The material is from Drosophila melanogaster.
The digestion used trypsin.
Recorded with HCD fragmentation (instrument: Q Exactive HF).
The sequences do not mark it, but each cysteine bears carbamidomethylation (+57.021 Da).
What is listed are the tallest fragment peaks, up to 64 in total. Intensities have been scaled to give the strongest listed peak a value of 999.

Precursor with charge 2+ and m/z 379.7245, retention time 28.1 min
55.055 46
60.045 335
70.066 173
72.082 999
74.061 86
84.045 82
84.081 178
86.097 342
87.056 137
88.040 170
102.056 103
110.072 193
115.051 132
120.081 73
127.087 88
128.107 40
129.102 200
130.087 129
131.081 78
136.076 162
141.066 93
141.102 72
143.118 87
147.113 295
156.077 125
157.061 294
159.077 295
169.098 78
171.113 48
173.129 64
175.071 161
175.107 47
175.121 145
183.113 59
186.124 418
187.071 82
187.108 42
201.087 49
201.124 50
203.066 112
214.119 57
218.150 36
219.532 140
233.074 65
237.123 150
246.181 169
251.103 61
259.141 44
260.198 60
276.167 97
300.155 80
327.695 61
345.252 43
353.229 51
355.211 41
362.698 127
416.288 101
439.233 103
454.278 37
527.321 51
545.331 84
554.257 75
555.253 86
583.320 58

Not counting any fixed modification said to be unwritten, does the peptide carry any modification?
No.

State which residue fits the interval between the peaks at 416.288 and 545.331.
The peaks are 129.043 apart, matching glutamate (E) with residue mass 129.043.

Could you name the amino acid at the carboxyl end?
K = lysine.

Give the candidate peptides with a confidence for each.
#1 NVEAVVK | 99%

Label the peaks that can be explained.
  72.082 V immonium
  84.045 E-H2O immonium
  84.081 K-NH3 immonium
  87.056 a1
  102.056 E immonium
  129.102 y1-H2O
  130.087 y1-NH3
  147.113 y1
  186.124 a2
  214.119 b2
  246.181 y2
  300.155 int. VEA
  345.252 y3
  416.288 y4
  527.321 y5-H2O
  545.331 y5

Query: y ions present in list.
y1, y2, y3, y4 and y5.

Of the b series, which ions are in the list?
b2.

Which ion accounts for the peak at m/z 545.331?
m/z 545.331, ion y5, the last 5 residues (EAVVK), charge 1+.

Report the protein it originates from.
Muscle-specific protein 300 kDa (Msp300, M9MRD1), residues 3556 to 3562.